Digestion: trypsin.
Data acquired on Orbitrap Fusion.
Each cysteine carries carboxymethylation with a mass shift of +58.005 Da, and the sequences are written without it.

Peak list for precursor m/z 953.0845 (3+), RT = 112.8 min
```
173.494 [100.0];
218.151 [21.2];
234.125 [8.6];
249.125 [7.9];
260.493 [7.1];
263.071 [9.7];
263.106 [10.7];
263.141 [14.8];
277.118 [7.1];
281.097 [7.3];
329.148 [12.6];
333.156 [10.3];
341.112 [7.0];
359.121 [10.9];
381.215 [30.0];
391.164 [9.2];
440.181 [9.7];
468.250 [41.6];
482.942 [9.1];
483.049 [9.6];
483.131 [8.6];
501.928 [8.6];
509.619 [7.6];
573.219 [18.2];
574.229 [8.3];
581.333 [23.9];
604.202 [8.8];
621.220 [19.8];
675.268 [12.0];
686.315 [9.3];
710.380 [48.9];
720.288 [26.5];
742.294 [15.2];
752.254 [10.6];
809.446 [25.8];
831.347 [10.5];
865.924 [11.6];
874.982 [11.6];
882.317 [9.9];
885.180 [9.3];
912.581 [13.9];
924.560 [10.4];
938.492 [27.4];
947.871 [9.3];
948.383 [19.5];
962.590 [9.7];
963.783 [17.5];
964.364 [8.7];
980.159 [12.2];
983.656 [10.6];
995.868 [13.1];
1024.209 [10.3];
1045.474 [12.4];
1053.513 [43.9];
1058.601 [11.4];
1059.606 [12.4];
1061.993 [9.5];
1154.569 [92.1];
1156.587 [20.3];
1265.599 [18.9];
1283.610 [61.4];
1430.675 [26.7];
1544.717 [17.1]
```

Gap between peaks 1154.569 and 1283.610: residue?
They sit 129.041 apart, and that matches glutamate (E) (residue mass 129.043).

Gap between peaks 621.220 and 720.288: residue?
The residue mass of valine (V) is 99.068, which matches the gap of 99.068.

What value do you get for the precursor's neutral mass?
Applying (m/z − 1.00728) × 3 yields 2856.232 Da.

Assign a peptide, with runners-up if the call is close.
FDENDVITCFANFETDEVELSYAK
Est. probability: 0.99

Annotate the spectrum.
y2 (218.151) | internal FE-28 (249.125) | internal TC (263.071) | b2 (263.106) | internal FE (277.118) | internal NDV (329.148) | internal FAN (333.156) | internal DEN-18 (341.112) | internal DEN (359.121) | y3 (381.215) | internal NFE (391.164) | y4 (468.250) | y5 (581.333) | b5 (621.220) | y6 (710.380) | b6 (720.288) | y7 (809.446) | y8 (938.492) | y9 (1053.513) | y10 (1154.569) | y11-18 (1265.599) | y11 (1283.610) | y12 (1430.675) | y13 (1544.717)

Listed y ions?
y2, y3, y4, y5, y6, y7, y8, y9, y10, y11, y12 and y13.

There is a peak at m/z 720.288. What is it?
m/z 720.288 represents b6, namely the first 6 residues (FDENDV), charge 1+.

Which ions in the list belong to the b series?
b2, b5 and b6.